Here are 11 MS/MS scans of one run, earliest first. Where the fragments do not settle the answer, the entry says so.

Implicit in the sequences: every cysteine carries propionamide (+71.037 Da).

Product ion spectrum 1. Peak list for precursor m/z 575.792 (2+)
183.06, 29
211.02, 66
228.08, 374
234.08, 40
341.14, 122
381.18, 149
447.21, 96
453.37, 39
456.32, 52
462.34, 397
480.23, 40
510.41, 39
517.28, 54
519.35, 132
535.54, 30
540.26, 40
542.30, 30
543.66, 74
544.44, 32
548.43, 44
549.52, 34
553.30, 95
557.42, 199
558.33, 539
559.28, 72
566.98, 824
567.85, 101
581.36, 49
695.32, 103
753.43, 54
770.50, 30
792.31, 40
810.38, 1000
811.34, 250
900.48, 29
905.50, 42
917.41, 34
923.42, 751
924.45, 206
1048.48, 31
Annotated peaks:
810.38,y7
566.98,p-H2O^2
923.42,y8
462.34,y8^2
228.08,b2
811.34,y7+i
924.45,y8+i
381.18,y3
519.35,y9^2
341.14,b3
695.32,y6
553.30,b5-NH3
211.02,b2-NH3
753.43,b7-NH3
456.32,b4
581.36,y5
905.50,y8-H2O
480.23,y4
792.31,y7-H2O
234.08,y2
917.41,b8
542.30,a5
770.50,b7
900.48,b8-NH3
Possible peptides:
1) LNIN[Deamidated]NTVM[Oxidation]SK [0.98]
Formula: C47H83N13O18S
Share of listed intensity explained: 77%
Precursor neutral mass: 1149.569 Da

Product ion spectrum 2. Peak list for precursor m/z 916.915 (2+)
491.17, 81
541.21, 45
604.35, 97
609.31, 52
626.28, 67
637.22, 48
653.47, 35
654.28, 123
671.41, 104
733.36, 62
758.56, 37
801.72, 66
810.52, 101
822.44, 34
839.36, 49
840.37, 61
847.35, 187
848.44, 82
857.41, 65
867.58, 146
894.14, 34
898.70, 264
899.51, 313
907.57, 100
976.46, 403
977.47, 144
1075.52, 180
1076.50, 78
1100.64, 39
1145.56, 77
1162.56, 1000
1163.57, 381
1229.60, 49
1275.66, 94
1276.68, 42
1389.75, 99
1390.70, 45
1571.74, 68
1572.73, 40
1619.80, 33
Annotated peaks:
1162.56,y10
976.46,y8
1163.57,y10+i
847.35,y7
1075.52,y9
867.58,y15^2
977.47,y8+i
654.28,b6-NH3
671.41,b6
810.52,y14^2
1389.75,y12
604.35,y5
1275.66,y11
848.44,y7+i
491.17,y4
1076.50,y9+i
1145.56,y10-NH3
1571.74,b14
857.41,b8
733.36,y6
840.37,b8-NH3
1229.60,b11
839.36,b8-H2O
1390.70,y12+i
541.21,b5-NH3
1276.68,y11+i
1572.73,b14+i
1100.64,b10
1619.80,y14
Possible peptides:
1) VNN[Deamidated]DNISVENELNDSR [0.65]
2) VNNDN[Deamidated]ISVENELNDSR [0.20]
3) VN[Deamidated]NDNISVENELNDSR [0.05]
Precursor neutral mass: 1831.815 Da

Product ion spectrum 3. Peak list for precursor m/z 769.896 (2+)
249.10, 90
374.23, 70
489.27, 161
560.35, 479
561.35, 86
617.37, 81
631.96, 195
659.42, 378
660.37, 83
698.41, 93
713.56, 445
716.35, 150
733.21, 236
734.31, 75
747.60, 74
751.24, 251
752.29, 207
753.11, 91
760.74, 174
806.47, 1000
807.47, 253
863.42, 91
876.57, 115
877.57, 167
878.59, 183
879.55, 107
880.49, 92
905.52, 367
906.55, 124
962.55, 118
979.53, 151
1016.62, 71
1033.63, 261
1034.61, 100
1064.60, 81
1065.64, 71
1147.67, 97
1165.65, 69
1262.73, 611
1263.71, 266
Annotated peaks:
806.47,y7
1262.73,y11
560.35,y5
713.56,y12^2
659.42,y6
905.52,y8
1263.71,y11+i
1033.63,y9
807.47,y7+i
631.96,y11^2
760.74,p-H2O^2
489.27,y4 or b4-NH3
979.53,b8
716.35,b6-NH3
906.55,y8+i
962.55,b8-NH3
1034.61,y9+i
1147.67,y10
880.49,b7
863.42,b7-NH3
249.10,a2
561.35,y5+i
660.37,y6+i
617.37,b5-NH3
1016.62,y9-NH3
1165.65,b10
Possible peptides:
1) LYN[Deamidated]NQVFVADNIK [0.80]
2) LYNN[Deamidated]QVFVADNIK [0.15]
Precursor neutral mass: 1537.777 Da

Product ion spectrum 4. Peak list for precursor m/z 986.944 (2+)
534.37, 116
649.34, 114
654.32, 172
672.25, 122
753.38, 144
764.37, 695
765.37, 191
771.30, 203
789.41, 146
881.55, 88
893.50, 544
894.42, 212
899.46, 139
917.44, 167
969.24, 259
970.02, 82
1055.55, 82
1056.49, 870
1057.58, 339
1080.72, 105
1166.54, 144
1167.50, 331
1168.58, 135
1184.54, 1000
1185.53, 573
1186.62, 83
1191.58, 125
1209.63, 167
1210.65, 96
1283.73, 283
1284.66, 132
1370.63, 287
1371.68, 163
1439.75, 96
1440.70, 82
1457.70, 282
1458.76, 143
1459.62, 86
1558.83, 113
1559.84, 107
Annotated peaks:
1184.54,y9
1056.49,y8
764.37,y6
1185.53,y9+i
893.50,y7
1057.58,y8+i
1167.50,y9-NH3
1370.63,y11
1283.73,y10
1457.70,y12
894.42,y7+i
765.37,y6+i
917.44,b9
1209.63,b11
1371.68,y11+i
789.41,b8
1166.54,y9-H2O
1458.76,y12+i
899.46,b9-H2O
1168.58,y9-NH3+i
1284.66,y10+i
1191.58,b11-H2O
534.37,y4
649.34,y5
1558.83,y13
1559.84,y13+i
1439.75,b13
1210.65,b11+i
1440.70,b13+i
Possible peptides:
1) VSIDTSSVQYEN[Deamidated]DDLMR [0.98]
Formula: C81H129N21O34S
Share of listed intensity explained: 85%
Precursor neutral mass: 1971.873 Da

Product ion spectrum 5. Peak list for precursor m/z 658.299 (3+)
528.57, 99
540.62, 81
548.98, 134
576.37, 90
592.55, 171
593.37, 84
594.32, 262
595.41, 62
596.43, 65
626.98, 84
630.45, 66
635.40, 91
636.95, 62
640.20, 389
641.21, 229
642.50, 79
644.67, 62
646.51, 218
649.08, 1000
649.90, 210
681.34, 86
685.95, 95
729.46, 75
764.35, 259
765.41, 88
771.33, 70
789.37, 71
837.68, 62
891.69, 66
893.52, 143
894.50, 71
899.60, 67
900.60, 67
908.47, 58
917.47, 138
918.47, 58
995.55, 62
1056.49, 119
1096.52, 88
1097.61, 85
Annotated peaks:
649.08,y5
764.35,y6
649.90,y5+i
893.52,y7
917.47,b9
1056.49,y8
685.95,y11^2
765.41,y6+i
642.50,y10^2
729.46,y12^2
789.37,b8
894.50,y7+i
596.43,b11-H2O^2
918.47,b9+i
Possible peptides:
1) VSIDTSSVQYEN[Deamidated]DDLMR [0.95]
Formula: C81H129N21O34S
Share of listed intensity explained: 46%
Precursor neutral mass: 1971.875 Da

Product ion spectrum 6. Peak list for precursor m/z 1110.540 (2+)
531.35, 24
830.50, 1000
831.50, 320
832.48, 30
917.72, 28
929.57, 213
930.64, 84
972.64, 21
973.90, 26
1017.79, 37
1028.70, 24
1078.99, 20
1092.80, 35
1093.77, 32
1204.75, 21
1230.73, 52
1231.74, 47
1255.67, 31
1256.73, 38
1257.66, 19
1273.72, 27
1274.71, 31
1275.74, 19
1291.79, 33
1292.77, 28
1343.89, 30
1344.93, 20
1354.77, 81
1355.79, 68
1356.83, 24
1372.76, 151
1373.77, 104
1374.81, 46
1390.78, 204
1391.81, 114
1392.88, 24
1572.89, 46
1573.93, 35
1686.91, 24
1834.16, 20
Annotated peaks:
830.50,y7
831.50,y7+i
929.57,y8
1390.78,b13
1372.76,b13-H2O
1391.81,b13+i
930.64,y8+i
1230.73,y11
1231.74,y11+i
1572.89,y14
1017.79,y18^2
1573.93,y14+i
1291.79,b12
1274.71,b12-NH3
1343.89,y12
917.72,y16^2
1292.77,b12+i
1273.72,b12-H2O
531.35,y4
1686.91,y15
1028.70,y9
972.64,b9-H2O
1344.93,y12+i
1275.74,b12-NH3+i
Possible peptides:
1) SVSIFNNN[Deamidated]IDSVVPSDLNER [0.45]
2) SVSIFNN[Deamidated]NIDSVVPSDLNER [0.45]
3) SVSIFN[Deamidated]NNIDSVVPSDLNER [0.10]
Precursor neutral mass: 2219.065 Da

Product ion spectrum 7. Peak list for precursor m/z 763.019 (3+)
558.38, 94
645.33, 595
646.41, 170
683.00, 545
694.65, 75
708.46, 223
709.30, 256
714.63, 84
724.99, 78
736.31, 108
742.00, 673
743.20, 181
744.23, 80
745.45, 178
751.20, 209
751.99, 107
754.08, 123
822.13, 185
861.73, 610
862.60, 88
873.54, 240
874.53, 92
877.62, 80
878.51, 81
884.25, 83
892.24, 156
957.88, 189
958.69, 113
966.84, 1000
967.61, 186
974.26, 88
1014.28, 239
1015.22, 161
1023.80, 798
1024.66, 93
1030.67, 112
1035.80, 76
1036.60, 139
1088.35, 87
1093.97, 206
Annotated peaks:
645.33,y5
873.54,y7
1014.28,y16^2
957.88,y15^2
822.13,b13^2
646.41,y5+i
1036.60,y8
558.38,y4
874.53,y7+i
884.25,y14^2
877.62,b7
Possible peptides:
1) YPLM[Oxidation]NEIKDMYLN[Deamidated]SYYGR [0.45]
Precursor neutral mass: 2286.035 Da

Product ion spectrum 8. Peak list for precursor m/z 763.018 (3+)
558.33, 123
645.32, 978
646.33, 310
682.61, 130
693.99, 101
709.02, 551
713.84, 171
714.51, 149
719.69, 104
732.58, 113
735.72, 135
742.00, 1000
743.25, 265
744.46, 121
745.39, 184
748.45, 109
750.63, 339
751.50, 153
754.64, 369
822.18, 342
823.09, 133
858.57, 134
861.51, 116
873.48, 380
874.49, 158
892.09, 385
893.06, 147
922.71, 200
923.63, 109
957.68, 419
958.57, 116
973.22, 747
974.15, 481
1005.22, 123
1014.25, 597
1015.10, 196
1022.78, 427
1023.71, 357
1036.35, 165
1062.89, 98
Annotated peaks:
645.32,y5
1014.25,y16^2
709.02,y17^3
957.68,y15^2
892.09,y14^2
873.48,y7
822.18,b13^2
646.33,y5+i
743.25,y6-NH3
713.84,y11^2
1036.35,y8
874.49,y7+i
558.33,y4
861.51,b7
748.45,b6
1062.89,y17^2
Possible peptides:
1) YPLMNEIKDM[Oxidation]YLN[Deamidated]SYYGR [0.98]
Formula: C103H151N23O32S2
Share of listed intensity explained: 46%
Precursor neutral mass: 2286.032 Da

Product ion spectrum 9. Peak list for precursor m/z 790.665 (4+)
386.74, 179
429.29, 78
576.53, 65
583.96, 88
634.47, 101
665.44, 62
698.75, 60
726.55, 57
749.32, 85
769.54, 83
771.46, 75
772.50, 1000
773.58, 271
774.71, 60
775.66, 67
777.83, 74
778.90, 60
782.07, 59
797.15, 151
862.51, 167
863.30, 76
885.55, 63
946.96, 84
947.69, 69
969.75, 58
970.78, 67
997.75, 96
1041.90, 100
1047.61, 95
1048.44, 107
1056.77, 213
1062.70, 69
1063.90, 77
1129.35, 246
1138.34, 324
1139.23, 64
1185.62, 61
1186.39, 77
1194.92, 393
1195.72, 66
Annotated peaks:
772.50,y8
1194.92,b23^2
1138.34,b22^2
773.58,y8+i
1129.35,b22-H2O^2
1056.77,b21^2
386.74,y8^2
862.51,b17^2
797.15,b16-H2O^2
1048.44,y10
634.47,b12^2
997.75,y20^2
583.96,b11^2
749.32,b15^2
946.96,y19^2
970.78,b19^2
775.66,y15^2
885.55,y9
1185.62,b23-H2O^2
Possible peptides:
1) VDIGDKVVQIVTGATNISEGDYIPVAVN[Deamidated]GSK [0.80]
Precursor neutral mass: 3158.631 Da

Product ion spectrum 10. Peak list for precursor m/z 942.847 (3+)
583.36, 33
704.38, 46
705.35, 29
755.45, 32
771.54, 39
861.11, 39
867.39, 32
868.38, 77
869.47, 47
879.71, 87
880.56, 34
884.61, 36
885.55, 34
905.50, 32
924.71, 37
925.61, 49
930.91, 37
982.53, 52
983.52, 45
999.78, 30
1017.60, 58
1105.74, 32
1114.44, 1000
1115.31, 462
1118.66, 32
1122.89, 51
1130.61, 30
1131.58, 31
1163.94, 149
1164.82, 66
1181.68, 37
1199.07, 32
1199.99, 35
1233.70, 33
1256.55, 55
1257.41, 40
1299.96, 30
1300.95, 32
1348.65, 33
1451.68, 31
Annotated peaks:
1114.44,y20^2
1163.94,y21^2
879.71,y16^2
771.54,y7
884.61,y8
1233.70,y11
1118.66,y10
Possible peptides:
1) LNSN[Deamidated]AVPMQLPIGKEDSFIGIIDLLK [0.45]
2) LN[Deamidated]SNAVPMQLPIGKEDSFIGIIDLLK [0.25]
3) LNSNAVPMQ[Deamidated]LPIGKEDSFIGIIDLLK [0.05]
Precursor neutral mass: 2825.519 Da

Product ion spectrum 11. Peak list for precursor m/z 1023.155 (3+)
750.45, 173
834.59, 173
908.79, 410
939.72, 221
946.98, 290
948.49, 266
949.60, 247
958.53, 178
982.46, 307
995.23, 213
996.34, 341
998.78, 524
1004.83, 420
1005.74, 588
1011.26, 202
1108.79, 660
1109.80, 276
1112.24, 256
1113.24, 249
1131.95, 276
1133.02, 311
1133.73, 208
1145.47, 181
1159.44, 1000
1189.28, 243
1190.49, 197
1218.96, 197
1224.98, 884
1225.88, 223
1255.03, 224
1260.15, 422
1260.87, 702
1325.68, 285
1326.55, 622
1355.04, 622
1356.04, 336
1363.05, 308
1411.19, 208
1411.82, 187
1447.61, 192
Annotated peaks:
1159.44,y21^2
1224.98,y22^2
1108.79,y20^2
998.78,y18^2
1260.15,y23^2
946.98,y26^3
1325.68,y24^2
1447.61,b13
1145.47,b22^2
958.53,b18^2
750.45,b7
Possible peptides:
1) DLGMMAMTYGNVYVAQVAMGADKNQFIK isolated at M+1 [0.75]
2) DLGMMAMTYGNVYVAQVAMGADKN[Deamidated]QFIK [0.10]
Precursor neutral mass: 3066.443 Da (M+1 peak)

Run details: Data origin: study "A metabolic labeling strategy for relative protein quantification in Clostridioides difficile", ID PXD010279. This sample is of Clostridioides difficile 630 origin. The study establishes 15N metabolic labeling for relative protein quantification in Clostridioides difficile 630Δerm. Cytosolic proteomes of cells grown in complex medium (BHI) and two minimal media (CDMM, CDCM), harvested in late exponential and early stationary phase in biological triplicates, were spiked with a 15N-labelled heavy standard and compared with label-free quantification (NSAF, LFQ). Cytosolic protein from sonicated cells, 14N sample mixed 1:1 with 15N heavy standard, SDS-PAGE with 10 gel slices, in-gel trypsin digestion, iRT peptides; nanoLC C18 80 min gradient, LTQ Orbitrap Velos Pro, top-20 DDA. The sample: strain: 630Δerm; material: cells; extract: cytosolic protein fraction; medium: brain heart infusion (BHI) complex medium; time: late exponential phase; internal standard: 15N-labelled cells grown on 15N-CDCM. The protease used was trypsin. Acquired on LTQ Orbitrap Velos with CID. Fragment m/z values are accurate only to about 0.5.